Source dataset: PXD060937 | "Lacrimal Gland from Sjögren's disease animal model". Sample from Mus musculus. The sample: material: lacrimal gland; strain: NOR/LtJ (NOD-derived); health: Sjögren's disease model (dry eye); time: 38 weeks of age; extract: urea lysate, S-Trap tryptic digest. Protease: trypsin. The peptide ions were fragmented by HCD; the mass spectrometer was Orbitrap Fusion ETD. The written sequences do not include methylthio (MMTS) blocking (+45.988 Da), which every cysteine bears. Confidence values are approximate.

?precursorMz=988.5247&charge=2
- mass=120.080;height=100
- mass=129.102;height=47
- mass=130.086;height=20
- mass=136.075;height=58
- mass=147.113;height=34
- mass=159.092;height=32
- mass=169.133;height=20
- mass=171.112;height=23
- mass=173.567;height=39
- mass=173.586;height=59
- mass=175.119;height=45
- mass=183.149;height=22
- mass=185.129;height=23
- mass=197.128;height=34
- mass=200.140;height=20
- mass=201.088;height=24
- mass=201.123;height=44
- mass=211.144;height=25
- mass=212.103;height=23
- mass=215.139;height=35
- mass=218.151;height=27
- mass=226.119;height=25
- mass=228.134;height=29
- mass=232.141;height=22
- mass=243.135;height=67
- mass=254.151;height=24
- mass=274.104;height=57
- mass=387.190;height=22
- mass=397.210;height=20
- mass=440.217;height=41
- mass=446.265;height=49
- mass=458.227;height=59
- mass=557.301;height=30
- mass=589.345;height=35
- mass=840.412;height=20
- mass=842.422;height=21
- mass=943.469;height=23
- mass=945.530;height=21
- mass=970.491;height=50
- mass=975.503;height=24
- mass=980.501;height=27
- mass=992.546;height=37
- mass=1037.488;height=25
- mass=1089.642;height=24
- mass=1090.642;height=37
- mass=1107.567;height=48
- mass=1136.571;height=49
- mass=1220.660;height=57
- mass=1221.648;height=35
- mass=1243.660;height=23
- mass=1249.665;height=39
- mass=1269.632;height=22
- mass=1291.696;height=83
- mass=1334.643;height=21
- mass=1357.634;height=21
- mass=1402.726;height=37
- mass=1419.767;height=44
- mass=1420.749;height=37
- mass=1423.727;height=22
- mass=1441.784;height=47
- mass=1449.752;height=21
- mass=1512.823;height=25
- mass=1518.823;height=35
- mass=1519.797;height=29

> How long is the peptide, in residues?
Residue count: 19.

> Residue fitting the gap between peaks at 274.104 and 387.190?
Taking the difference yields 113.086, in agreement with leucine or isoleucine (L/I), residue mass 113.084.

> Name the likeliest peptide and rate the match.
SGELAVQALDQFATVVEAK (99%)

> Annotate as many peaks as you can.
120.080 immonium F; 129.102 y1-H2O; 130.086 y1-NH3; 147.113 y1; 200.140 y2-H2O; 201.123 y2-NH3; 218.151 y2; 274.104 b3; 387.190 b4; 440.217 b5-H2O; 446.265 y4; 458.227 b5; 557.301 b6; 992.546 y9; 1107.567 y10; 1220.660 y11; 1291.696 y12; 1402.726 y13-NH3; 1419.767 y13; 1518.823 y14

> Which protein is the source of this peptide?
Very long-chain specific acyl-CoA dehydrogenase, mitochondrial (Acadvl, P50544), residues 533 to 551.

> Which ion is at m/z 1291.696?
The peak at m/z 1291.696 belongs to y12, i.e. the last 12 residues (ALDQFATVVEAK), charge 1+.

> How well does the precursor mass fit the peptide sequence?
The computed m/z is 988.5204; the error is therefore +4.4 ppm.